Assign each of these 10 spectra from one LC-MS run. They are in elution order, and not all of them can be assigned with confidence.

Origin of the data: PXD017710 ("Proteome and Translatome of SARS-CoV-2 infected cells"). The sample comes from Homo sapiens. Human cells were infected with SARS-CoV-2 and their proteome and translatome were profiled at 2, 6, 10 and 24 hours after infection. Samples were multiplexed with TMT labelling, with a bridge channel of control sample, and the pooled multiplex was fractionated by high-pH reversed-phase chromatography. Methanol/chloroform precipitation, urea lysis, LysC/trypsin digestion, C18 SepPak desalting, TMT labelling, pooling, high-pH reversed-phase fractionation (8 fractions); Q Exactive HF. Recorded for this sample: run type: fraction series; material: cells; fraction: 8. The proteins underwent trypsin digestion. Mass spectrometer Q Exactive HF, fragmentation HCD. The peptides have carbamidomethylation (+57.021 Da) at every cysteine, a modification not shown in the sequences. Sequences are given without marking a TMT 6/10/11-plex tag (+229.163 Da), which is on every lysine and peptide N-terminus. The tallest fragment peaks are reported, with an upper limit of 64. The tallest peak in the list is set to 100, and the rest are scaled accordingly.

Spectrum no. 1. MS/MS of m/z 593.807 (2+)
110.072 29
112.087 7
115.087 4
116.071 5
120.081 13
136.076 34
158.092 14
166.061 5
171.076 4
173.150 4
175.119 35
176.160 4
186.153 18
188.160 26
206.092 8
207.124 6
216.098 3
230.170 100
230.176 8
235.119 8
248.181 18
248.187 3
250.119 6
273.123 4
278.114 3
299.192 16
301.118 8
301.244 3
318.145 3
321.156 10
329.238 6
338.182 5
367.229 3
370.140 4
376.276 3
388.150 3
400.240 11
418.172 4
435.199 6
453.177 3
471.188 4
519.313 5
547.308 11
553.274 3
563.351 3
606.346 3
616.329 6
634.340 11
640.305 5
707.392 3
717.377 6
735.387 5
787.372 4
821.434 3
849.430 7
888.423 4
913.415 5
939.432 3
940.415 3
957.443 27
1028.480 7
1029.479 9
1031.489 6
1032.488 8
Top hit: S[Dehydrated]TFSTNYR, 0.90
Neutral mass: 1185.599 Da | Order not fixed by the main ion series: none
Annotated peaks:
* 175.12 = y1
* 338.18 = y2
* 553.27 = y4
* 640.31 = y5
* 787.37 = y6
* 888.42 = y7
* 299.19 = b1
* 400.24 = b2
* 547.31 = b3
* 634.34 = b4
* 735.39 = b5
* 849.43 = b6
* 158.09 = y1-NH3
* 321.16 = y2-NH3
* 435.20 = y3-NH3
* 616.33 = b4-H2O
* 717.38 = b5-H2O
* 519.31 = a3
* 606.35 = a4
* 707.39 = a5
* 821.43 = a6
* 112.09 = imm R-NH3
* 120.08 = imm F
* 136.08 = imm Y
* 230.17 = intact tag

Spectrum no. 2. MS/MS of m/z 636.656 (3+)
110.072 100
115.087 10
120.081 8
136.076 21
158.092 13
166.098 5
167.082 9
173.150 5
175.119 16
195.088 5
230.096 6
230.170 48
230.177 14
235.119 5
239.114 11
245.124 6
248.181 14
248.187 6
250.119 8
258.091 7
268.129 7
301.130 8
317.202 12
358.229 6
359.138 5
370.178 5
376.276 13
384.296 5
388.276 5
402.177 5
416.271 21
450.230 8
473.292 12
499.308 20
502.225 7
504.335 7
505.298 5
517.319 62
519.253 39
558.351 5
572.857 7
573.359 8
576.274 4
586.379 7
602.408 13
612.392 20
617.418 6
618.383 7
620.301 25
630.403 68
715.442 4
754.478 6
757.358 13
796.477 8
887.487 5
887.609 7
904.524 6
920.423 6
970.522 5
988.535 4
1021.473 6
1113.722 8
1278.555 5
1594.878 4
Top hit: SVTLPCTYHTS[Dehydrated]TSSR, 0.80; alternatively SVTLPCTYHTSTS[Dehydrated]SR, 0.05
Localization is not certain.
Neutral mass: 1906.946 Da
Annotated peaks for the first candidate:
* 175.12 = y1
* 450.23 = y4
* 519.25 = y5
* 620.30 = y6
* 757.36 = y7
* 920.42 = y8
* 1021.47 = y9
* 1278.56 = y11
* 317.20 = b1
* 416.27 = b2
* 517.32 = b3
* 630.40 = b4
* 887.49 = b6
* 988.54 = b7
* 158.09 = y1-NH3
* 245.12 = y2-NH3
* 502.23 = y5-NH3
* 370.18 = y7-H2O(2+)
* 499.31 = b3-H2O
* 612.39 = b4-H2O
* 970.52 = b7-H2O
* 388.28 = a2
* 602.41 = a4
* 230.10 = PC-CO internal
* 239.11 = HT internal
* 258.09 = PC internal
* 301.13 = YH internal
* 359.14 = PCT internal
* 402.18 = TYH internal
* 110.07 = imm H
* 136.08 = imm Y
* 230.17 = intact tag

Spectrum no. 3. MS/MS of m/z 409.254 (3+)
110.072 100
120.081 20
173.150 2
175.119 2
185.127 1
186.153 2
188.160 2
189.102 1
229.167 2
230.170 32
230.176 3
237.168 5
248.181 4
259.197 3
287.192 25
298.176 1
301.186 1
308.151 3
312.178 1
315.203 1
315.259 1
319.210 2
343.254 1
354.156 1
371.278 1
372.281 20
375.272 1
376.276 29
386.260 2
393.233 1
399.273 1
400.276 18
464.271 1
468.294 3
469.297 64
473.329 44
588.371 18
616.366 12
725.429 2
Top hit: GLS[Dehydrated]FHPK, 0.90
Neutral mass: 1224.740 Da | Order not fixed by the main ion series: none
Annotated peaks:
* 376.28 = y1
* 473.33 = y2
* 237.17 = y2(2+)
* 287.19 = b1
* 400.28 = b2
* 469.30 = b3
* 616.37 = b4
* 259.20 = a1
* 372.28 = a2
* 588.37 = a4
* 354.16 = S[Dehydrated]FH internal
* 110.07 = imm H
* 120.08 = imm F
* 230.17 = intact tag

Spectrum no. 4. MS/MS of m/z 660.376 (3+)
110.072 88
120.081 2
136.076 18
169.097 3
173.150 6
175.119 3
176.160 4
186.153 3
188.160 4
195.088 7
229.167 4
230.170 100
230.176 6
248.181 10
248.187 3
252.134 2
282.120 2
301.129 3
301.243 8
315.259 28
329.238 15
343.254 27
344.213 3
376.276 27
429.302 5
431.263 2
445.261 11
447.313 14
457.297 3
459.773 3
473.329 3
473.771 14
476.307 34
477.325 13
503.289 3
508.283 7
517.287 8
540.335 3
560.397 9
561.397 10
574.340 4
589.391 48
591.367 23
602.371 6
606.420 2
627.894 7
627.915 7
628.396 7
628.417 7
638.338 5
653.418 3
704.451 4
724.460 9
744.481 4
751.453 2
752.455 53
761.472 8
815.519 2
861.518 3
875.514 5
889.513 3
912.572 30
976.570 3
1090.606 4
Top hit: VFIYHGSANGINTK, 0.99
Neutral mass: 1978.106 Da | Order not fixed by the main ion series: none
Annotated peaks:
* 376.28 = y1
* 477.33 = y2
* 591.37 = y3
* 704.45 = y4
* 761.47 = y5
* 875.51 = y6
* 1090.61 = y9
* 329.24 = b1
* 476.31 = b2
* 589.39 = b3
* 752.46 = b4
* 889.51 = b5
* 445.26 = b5(2+)
* 473.77 = b6(2+)
* 517.29 = b7(2+)
* 638.34 = b10(2+)
* 574.34 = y3-NH3
* 344.21 = y4-NH3(2+)
* 508.28 = b7-H2O(2+)
* 301.24 = a1
* 561.40 = a3
* 724.46 = a4
* 861.52 = a5
* 195.09 = HG internal
* 282.12 = HGS internal
* 301.13 = YH internal
* 110.07 = imm H
* 120.08 = imm F
* 136.08 = imm Y
* 230.17 = intact tag

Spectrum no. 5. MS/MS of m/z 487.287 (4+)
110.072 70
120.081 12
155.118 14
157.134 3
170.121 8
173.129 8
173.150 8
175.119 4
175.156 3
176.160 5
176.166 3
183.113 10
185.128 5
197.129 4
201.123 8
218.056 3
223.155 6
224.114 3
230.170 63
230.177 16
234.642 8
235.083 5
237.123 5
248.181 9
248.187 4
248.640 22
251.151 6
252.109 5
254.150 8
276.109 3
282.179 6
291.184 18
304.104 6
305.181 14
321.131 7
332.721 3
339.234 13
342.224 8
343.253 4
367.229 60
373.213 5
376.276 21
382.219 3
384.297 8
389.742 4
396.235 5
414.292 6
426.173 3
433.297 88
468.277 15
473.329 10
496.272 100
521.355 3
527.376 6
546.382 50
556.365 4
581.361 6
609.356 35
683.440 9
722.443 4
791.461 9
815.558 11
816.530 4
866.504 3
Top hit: HELLS[Dehydrated]LASSNHLGK, 0.70; alternatively HELLSLASS[Dehydrated]NHLGK, 0.15; alternatively HELLSLAS[Dehydrated]SNHLGK, 0.05
Localization is not certain.
Neutral mass: 1945.119 Da
Annotated peaks for the first candidate:
* 376.28 = y1
* 433.30 = y2
* 546.38 = y3
* 683.44 = y4
* 342.22 = y4(2+)
* 367.23 = b1
* 496.27 = b2
* 248.64 = b2(2+)
* 609.36 = b3
* 305.18 = b3(2+)
* 722.44 = b4
* 791.46 = b5
* 396.24 = b5(2+)
* 866.50 = y6-H2O
* 339.23 = a1
* 468.28 = a2
* 581.36 = a3
* 155.12 = LS[Dehydrated]-CO internal
* 157.13 = LA-CO internal
* 183.11 = LS[Dehydrated] internal
* 185.13 = LA internal
* 223.16 = HL-CO internal
* 224.11 = NH-CO internal
* 251.15 = HL internal
* 252.11 = NH internal
* 254.15 = S[Dehydrated]LA internal
* 426.17 = SSNH internal
* 110.07 = imm H
* 230.17 = intact tag

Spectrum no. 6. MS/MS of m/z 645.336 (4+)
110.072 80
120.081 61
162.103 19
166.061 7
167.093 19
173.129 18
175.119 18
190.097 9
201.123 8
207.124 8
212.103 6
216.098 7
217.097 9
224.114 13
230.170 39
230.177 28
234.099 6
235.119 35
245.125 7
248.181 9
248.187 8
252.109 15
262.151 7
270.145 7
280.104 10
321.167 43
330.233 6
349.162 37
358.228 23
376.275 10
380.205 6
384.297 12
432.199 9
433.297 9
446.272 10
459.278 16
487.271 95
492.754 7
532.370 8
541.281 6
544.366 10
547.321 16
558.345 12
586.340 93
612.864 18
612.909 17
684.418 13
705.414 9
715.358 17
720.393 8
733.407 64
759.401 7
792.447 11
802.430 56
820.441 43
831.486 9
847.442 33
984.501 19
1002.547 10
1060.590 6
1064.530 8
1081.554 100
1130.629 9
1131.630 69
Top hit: QEVFSLSQPGGHPHNWTAISR isolated at M+1, 0.99
Neutral mass: 2577.315 Da (M+1 peak) | Order not fixed by the main ion series: L6-Q8, P9-H12, N15-W16, A18-I19
Annotated peaks:
* 175.12 = y1
* 262.15 = y2
* 446.27 = y4
* 547.32 = y5
* 847.44 = y7
* 984.50 = y8
* 492.75 = y8(2+)
* 1081.55 = y9
* 541.28 = y9(2+)
* 715.36 = y13(2+)
* 358.23 = b1
* 487.27 = b2
* 586.34 = b3
* 733.41 = b4
* 820.44 = b5
* 245.13 = y2-NH3
* 1064.53 = y9-NH3
* 802.43 = b5-H2O
* 1002.55 = b7-H2O
* 330.23 = a1
* 459.28 = a2
* 558.35 = a3
* 705.41 = a4
* 792.45 = a5
* 173.13 = SL-CO internal
* 201.12 = SL internal
* 207.12 = HP-CO internal
* 212.10 = PGG internal
* 216.10 = SQ internal
* 224.11 = HN-CO internal
* 235.12 = HP internal
* 252.11 = HN internal
* 349.16 = PHN internal
* 110.07 = imm H
* 120.08 = imm F
* 230.17 = intact tag

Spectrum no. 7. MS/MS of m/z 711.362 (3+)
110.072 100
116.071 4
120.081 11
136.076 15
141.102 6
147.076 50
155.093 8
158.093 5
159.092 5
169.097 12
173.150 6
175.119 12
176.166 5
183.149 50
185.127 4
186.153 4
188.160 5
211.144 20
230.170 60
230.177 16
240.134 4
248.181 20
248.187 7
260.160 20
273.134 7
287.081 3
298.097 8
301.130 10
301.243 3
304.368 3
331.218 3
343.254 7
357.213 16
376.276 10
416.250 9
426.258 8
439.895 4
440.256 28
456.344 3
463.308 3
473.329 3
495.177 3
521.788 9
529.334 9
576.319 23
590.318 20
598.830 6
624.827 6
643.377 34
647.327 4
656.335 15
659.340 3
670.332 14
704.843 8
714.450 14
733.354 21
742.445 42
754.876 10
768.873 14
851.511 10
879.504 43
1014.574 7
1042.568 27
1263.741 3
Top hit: WLNVHYHCS[Dehydrated]GAPAAPLQ, 0.90
Neutral mass: 2131.064 Da | Order not fixed by the main ion series: P12-A14
Annotated peaks:
* 147.08 = y1
* 260.16 = y2
* 357.21 = y3
* 416.25 = b1
* 529.33 = b2
* 643.38 = b3
* 742.45 = b4
* 879.50 = b5
* 440.26 = b5(2+)
* 1042.57 = b6
* 521.79 = b6(2+)
* 590.32 = b7(2+)
* 670.33 = b8(2+)
* 704.84 = b9(2+)
* 733.35 = b10(2+)
* 768.87 = b11(2+)
* 714.45 = a4
* 851.51 = a5
* 1014.57 = a6
* 141.10 = AP-CO internal
* 169.10 = AP internal
* 183.15 = PL-CO internal
* 211.14 = PL internal
* 240.13 = APA internal
* 273.13 = HY-CO internal
* 287.08 = CS[Dehydrated]G internal
* 298.10 = HC internal
* 301.13 = HY internal
* 110.07 = imm H
* 136.08 = imm Y
* 159.09 = imm W
* 230.17 = intact tag

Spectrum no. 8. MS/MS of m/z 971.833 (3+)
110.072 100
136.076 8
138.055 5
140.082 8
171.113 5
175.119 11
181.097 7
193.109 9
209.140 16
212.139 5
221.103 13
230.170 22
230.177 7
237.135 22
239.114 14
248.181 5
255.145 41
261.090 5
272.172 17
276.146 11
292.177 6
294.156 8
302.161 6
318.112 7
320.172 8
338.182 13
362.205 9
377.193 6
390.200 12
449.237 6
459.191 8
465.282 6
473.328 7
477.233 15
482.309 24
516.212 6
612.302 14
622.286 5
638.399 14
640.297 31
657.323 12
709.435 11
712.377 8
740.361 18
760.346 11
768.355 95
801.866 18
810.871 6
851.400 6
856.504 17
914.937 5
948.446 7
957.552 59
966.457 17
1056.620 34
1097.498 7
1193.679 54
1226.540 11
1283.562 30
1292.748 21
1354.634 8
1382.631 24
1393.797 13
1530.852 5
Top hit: CSYQPTMEGVHTVHVTFAGVPIPR isolated at M+1, 0.99
Neutral mass: 2912.477 Da (M+1 peak) | Order not fixed by the main ion series: P5-T6, G19-V20, P21-I22
Annotated peaks:
* 175.12 = y1
* 272.17 = y2
* 482.31 = y4
* 638.40 = y6
* 709.44 = y7
* 856.50 = y8
* 957.55 = y9
* 1056.62 = y10
* 1193.68 = y11
* 1292.75 = y12
* 1393.80 = y13
* 1530.85 = y14
* 390.20 = b1
* 477.23 = b2
* 640.30 = b3
* 768.36 = b4
* 966.46 = b6
* 1097.50 = b7
* 1226.54 = b8
* 1283.56 = b9
* 1382.63 = b10
* 760.35 = b11(2+)
* 810.87 = b12(2+)
* 255.15 = y2-NH3
* 465.28 = y4-NH3
* 622.29 = b3-H2O
* 948.45 = b6-H2O
* 801.87 = b12-H2O(2+)
* 851.40 = b13-H2O(2+)
* 362.21 = a1
* 449.24 = a2
* 612.30 = a3
* 740.36 = a4
* 1354.63 = a10
* 209.14 = VH-CO internal
* 221.10 = HT-H2O internal
* 237.14 = VH internal
* 239.11 = HT internal
* 261.09 = ME internal
* 294.16 = GVH internal
* 318.11 = MEG internal
* 320.17 = VHT-H2O internal
* 338.18 = VHT internal
* 459.19 = PTME internal
* 516.21 = PTMEG internal
* 110.07 = imm H
* 136.08 = imm Y
* 230.17 = intact tag

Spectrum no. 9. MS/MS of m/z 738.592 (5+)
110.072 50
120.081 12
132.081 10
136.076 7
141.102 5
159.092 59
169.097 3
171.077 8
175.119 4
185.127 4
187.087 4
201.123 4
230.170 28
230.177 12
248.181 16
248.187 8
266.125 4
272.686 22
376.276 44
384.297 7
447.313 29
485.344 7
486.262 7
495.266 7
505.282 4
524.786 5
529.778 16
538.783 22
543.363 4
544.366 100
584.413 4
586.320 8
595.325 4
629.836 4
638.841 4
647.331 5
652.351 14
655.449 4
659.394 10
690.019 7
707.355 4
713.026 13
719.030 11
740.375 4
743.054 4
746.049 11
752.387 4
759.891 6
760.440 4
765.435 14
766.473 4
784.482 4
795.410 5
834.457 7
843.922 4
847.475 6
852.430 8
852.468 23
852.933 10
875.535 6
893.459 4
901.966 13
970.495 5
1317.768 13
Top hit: SSTFLSHSISNQANVHQSVISSWLSTDPAK isolated at M+2, 0.99
Neutral mass: 3687.924 Da (M+2 peak) | Order not fixed by the main ion series: S1-T3, N11-Q12, V19-L24
Annotated peaks:
* 376.28 = y1
* 447.31 = y2
* 544.37 = y3
* 272.69 = y3(2+)
* 659.39 = y4
* 760.44 = y5
* 847.48 = y6
* 505.28 = b3
* 652.35 = b4
* 765.44 = b5
* 852.47 = b6
* 495.27 = b7(2+)
* 538.78 = b8(2+)
* 595.33 = b9(2+)
* 638.84 = b10(2+)
* 759.89 = b12(2+)
* 795.41 = b13(2+)
* 852.43 = b14(2+)
* 901.97 = b15(2+)
* 970.50 = b16(2+)
* 647.33 = b16(3+)
* 690.02 = b17(3+)
* 719.03 = b18(3+)
* 834.46 = b6-H2O
* 486.26 = b7-H2O(2+)
* 529.78 = b8-H2O(2+)
* 586.32 = b9-H2O(2+)
* 629.84 = b10-H2O(2+)
* 843.92 = b14-NH3(2+)
* 893.46 = b15-NH3(2+)
* 141.10 = PA-CO internal
* 169.10 = PA internal
* 201.12 = LS internal
* 266.13 = HQ internal
* 110.07 = imm H
* 120.08 = imm F
* 159.09 = imm W
* 230.17 = intact tag
* 852.93 = b14(2+)+i

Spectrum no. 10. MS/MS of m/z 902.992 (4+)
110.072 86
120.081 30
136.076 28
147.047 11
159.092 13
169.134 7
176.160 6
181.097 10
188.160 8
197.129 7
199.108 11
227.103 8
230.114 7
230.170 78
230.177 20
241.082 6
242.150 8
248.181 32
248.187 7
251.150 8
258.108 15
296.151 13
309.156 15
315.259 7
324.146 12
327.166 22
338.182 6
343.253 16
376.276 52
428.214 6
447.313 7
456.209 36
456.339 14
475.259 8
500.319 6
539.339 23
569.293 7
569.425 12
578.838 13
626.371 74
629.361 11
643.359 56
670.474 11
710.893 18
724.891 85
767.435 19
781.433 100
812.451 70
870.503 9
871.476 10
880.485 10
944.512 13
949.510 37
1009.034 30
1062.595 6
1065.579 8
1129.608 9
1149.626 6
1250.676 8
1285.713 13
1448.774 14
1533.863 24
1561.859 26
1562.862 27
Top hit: LQGRPFVEEYIPTQEIQVTSIHWSYK isolated at M+2, 0.99
Neutral mass: 3607.939 Da (M+2 peak) | Order not fixed by the main ion series: Q2-E8, P12-T13
Annotated peaks:
* 376.28 = y1
* 539.34 = y2
* 626.37 = y3
* 812.45 = y4
* 949.51 = y5
* 475.26 = y5(2+)
* 1062.60 = y6
* 1149.63 = y7
* 1250.68 = y8
* 343.25 = b1
* 578.84 = b8(2+)
* 1285.71 = b9
* 643.36 = b9(2+)
* 1448.77 = b10
* 724.89 = b10(2+)
* 1561.86 = b11
* 781.43 = b11(2+)
* 880.49 = b13(2+)
* 944.51 = b14(2+)
* 1009.03 = b15(2+)
* 1065.58 = b16(2+)
* 1129.61 = b17(2+)
* 871.48 = b13-H2O(2+)
* 315.26 = a1
* 1533.86 = a11
* 181.10 = PT-H2O internal
* 199.11 = PT internal
* 230.11 = TQ internal
* 242.15 = IQ internal
* 251.15 = IH internal
* 258.11 = QE internal
* 296.15 = HW-CO internal
* 309.16 = PTQ-H2O internal
* 324.15 = HW internal
* 327.17 = PTQ internal
* 338.18 = SIH internal
* 456.21 = PTQE internal
* 569.29 = PTQEI internal
* 110.07 = imm H
* 120.08 = imm F
* 136.08 = imm Y
* 159.09 = imm W
* 230.17 = intact tag
* 1562.86 = b11+i